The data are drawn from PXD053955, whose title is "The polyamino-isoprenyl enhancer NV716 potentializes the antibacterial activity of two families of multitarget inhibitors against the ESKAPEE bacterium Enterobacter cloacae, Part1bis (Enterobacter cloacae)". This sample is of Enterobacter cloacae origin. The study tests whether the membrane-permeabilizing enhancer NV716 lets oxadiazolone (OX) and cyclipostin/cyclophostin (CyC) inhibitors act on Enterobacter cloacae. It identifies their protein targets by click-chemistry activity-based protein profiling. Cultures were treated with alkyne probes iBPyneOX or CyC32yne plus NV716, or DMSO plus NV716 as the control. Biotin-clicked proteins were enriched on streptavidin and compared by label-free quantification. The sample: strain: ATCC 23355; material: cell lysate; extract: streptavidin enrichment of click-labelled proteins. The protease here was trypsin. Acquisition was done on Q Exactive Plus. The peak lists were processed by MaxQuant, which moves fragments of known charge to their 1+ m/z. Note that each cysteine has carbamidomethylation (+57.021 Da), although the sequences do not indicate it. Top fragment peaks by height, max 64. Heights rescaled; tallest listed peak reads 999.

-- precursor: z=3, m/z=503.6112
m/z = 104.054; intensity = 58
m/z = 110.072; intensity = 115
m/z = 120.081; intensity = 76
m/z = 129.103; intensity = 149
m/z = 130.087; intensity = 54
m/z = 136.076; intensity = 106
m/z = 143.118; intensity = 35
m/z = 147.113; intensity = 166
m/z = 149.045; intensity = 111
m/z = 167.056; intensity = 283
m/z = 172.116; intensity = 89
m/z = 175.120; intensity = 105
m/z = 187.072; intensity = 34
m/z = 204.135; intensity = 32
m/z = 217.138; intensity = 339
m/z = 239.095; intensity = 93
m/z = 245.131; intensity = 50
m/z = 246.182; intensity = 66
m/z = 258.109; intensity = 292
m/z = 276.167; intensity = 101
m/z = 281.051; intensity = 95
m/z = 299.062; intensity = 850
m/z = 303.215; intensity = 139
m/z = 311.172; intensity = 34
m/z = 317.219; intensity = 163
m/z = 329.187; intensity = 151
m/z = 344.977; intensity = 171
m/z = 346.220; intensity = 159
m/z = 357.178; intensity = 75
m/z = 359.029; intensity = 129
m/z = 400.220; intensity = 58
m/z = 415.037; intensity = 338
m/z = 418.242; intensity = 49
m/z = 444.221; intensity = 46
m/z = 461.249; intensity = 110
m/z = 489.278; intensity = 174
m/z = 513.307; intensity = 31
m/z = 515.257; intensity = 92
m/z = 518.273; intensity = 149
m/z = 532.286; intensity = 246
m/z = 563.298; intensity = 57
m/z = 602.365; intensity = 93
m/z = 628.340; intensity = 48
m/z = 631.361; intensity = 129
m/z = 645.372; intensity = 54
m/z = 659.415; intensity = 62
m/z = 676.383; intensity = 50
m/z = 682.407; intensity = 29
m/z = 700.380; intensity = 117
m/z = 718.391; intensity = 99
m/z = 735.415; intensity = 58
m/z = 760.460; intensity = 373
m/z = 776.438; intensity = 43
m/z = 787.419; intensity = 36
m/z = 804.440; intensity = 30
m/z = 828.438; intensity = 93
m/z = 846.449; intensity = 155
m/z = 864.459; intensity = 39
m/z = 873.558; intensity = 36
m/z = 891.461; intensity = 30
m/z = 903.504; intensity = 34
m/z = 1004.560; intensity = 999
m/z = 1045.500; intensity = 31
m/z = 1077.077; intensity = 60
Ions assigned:
175.120 y1
346.220 y2
461.249 y3
532.286 y4
645.372 y5
187.072 b2
864.459 b8
489.278 b9^2+
444.221 y3-17
515.257 y4-17
628.340 y5-17
518.273 b5-18
631.361 b6-18
718.391 b7-18
846.449 b8-18
400.220 int SQIA
110.072 Imm-H
First choice: EGLVHISQIADK(+43.01)R
Confidence: highly likely
Chemical formula: C64H109N21O21 | Precursor error: +0.7 ppm | Bond coverage: 6 of 12 | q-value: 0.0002 | Species: Enterobacter cloacae